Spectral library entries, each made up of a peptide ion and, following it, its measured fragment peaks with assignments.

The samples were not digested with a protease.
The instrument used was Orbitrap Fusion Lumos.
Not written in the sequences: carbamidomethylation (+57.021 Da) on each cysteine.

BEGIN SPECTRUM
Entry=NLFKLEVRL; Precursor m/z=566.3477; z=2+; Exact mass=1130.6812
idx;mass;rel. int.;Ion
1;110.071;1;
2;120.081;5;immonium F
3;129.102;10;
4;136.076;3;
5;155.118;2;
6;183.112;3;
7;200.139;29;a_2
8;211.107;1;b_2-NH3
9;228.134;14;b_2
10;233.164;1;
11;249.159;3;
12;276.170;6;internal FK
13;277.154;1;
14;288.202;2;y_2
15;375.201;9;b_3
16;387.270;10;y_3
17;509.325;5;y_8++
18;516.313;13;y_4
19;557.341;1;prec-H2O++
20;616.381;3;b_5
21;629.397;38;y_5
22;644.407;2;
23;724.507;1;
24;740.468;2;y_6-NH3
25;742.514;1;
26;745.423;3;b_6
27;757.491;46;y_6
28;773.468;2;
29;791.475;5;
30;855.601;4;
31;872.596;1;
32;887.536;2;y_7-NH3
33;904.559;84;y_7
34;914.543;6;
35;968.686;2;
36;1000.574;4;
37;1018.592;16;
38;1027.629;15;
39;1079.625;1;
40;1096.645;3;
41;1114.658;20;
42;1131.681;100;prec
END SPECTRUM
ID confidence: very strong, 99%

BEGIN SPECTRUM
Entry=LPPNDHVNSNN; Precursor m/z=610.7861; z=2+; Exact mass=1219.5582
idx;mass;rel. int.;Ion
1;122.080;3;
2;129.102;7;
3;133.061;6;y_1
4;136.075;3;
5;178.151;4;
6;183.149;22;a_2
7;202.081;5;internal NS
8;211.143;12;b_2
9;216.133;3;
10;230.077;2;y_2-NH3
11;247.102;5;y_2
12;334.133;4;y_3
13;355.068;9;
14;387.678;6;
15;424.180;3;internal PPND
16;431.152;3;y_4-NH3
17;446.222;2;
18;448.177;4;y_4
19;464.186;4;internal PNDH
20;474.219;5;
21;488.216;6;
22;488.709;14;
23;490.203;6;
24;505.717;3;y_9++
25;523.219;3;
26;531.729;4;
27;535.260;2;
28;536.725;6;
29;545.241;4;y_10-H2O++
30;561.240;6;internal PPNDH
31;563.254;10;internal PNDHV
32;579.765;2;
33;602.259;2;
34;632.315;3;
35;660.310;13;internal PPNDHV
36;674.323;2;b_6
37;677.301;3;internal PNDHVN
38;764.329;3;
39;773.315;3;
40;773.393;6;b_7
41;774.346;5;
42;782.300;2;y_7-NH3
43;790.669;2;
44;860.362;5;
45;873.060;2;
46;878.378;9;
47;879.362;4;
48;880.350;3;
49;887.437;3;b_8
50;913.374;4;y_8
51;957.342;3;
52;957.414;9;
53;974.473;2;b_9
54;975.425;4;
55;976.391;7;
56;992.411;4;y_9-H2O
57;993.399;42;y_9-NH3
58;1010.426;100;y_9
59;1024.175;2;
60;1024.301;2;
61;1073.419;18;
62;1088.508;4;b_10
63;1090.450;63;y_10-NH3
64;1107.477;72;y_10
END SPECTRUM
ID confidence: very strong, 99%

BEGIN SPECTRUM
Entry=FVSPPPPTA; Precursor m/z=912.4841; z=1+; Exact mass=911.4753
idx;mass;rel. int.;Ion
1;110.071;3;
2;120.081;10;immonium F
3;126.055;9;
4;129.102;5;
5;136.076;6;
6;138.055;1;
7;157.097;4;internal SP-CO
8;159.112;1;
9;167.081;1;internal SP-H2O
10;167.118;4;internal PP-CO
11;171.113;1;internal PT-CO
12;185.092;6;internal SP
13;191.102;2;y_2
14;195.112;12;internal PP
15;199.107;4;internal PT
16;217.133;2;
17;219.148;2;a_2
18;237.123;1;
19;245.128;2;
20;247.143;2;b_2
21;264.133;4;internal SPP-H2O
22;270.144;1;y_3-H2O
23;282.144;6;internal SPP
24;284.160;1;internal VSP
25;288.154;20;y_3
26;296.161;2;internal PPT
27;312.154;2;
28;314.170;2;
29;316.164;2;
30;332.158;2;
31;334.175;2;b_3
32;342.180;2;
33;349.186;1;
34;367.195;3;y_4-H2O
35;379.197;2;internal SPPP
36;385.207;100;y_4
37;393.212;2;internal PPPT
38;401.216;2;
39;413.218;1;b_4-H2O
40;413.254;2;
41;429.212;1;
42;431.227;2;b_4
43;441.249;2;
44;464.248;2;y_5-H2O
45;482.259;97;y_5
46;490.263;2;internal PPPPT
47;500.285;2;a_5
48;508.275;1;
49;510.269;3;b_5-H2O
50;528.282;5;b_5
51;561.302;2;y_6-H2O
52;579.312;82;y_6
53;666.345;4;y_7
END SPECTRUM
ID confidence: very strong, 99%

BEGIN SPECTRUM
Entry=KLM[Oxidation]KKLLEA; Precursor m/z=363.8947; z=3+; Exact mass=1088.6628
idx;mass;rel. int.;Ion
1;102.055;24;immonium E
2;104.070;7;
3;122.081;9;
4;129.102;100;
5;130.049;11;
6;132.102;14;
7;155.081;16;
8;180.101;8;
9;195.112;14;b_3++
10;197.164;34;
11;199.180;12;
12;201.086;90;y_2-H2O
13;212.139;9;
14;225.159;12;b_2-NH3
15;242.186;9;b_2
16;261.126;8;
17;276.137;10;
18;314.696;8;b_5-NH3++
19;323.208;8;b_5++
20;325.222;12;b_3-CH4SO
21;339.239;8;
22;358.247;10;
23;369.245;15;
24;370.745;9;b_6-H2O++
25;371.239;12;b_6-NH3++
26;379.752;15;b_6++
27;389.221;13;b_3
28;389.270;11;
29;395.782;12;
30;404.242;9;
31;404.294;8;
32;435.307;8;
33;436.290;17;b_7++
34;453.317;21;b_4-CH4SO
35;479.278;14;
36;517.315;25;b_4
37;534.344;8;
38;538.409;8;
39;544.358;8;
40;548.392;15;
41;564.350;9;
42;566.400;25;
43;581.415;8;b_5-CH4SO
44;612.399;8;
45;628.348;12;
46;630.401;14;
47;651.492;21;
48;679.486;21;
49;692.447;9;
50;695.449;10;
51;713.469;21;
52;723.457;17;
53;758.497;9;b_6
54;762.556;63;
55;779.585;17;
56;808.529;9;
57;824.503;32;
58;826.557;91;
59;841.530;20;
60;843.578;26;
61;846.578;20;
62;869.524;20;
63;910.573;38;
64;955.598;22;
END SPECTRUM
ID confidence: very strong, 99%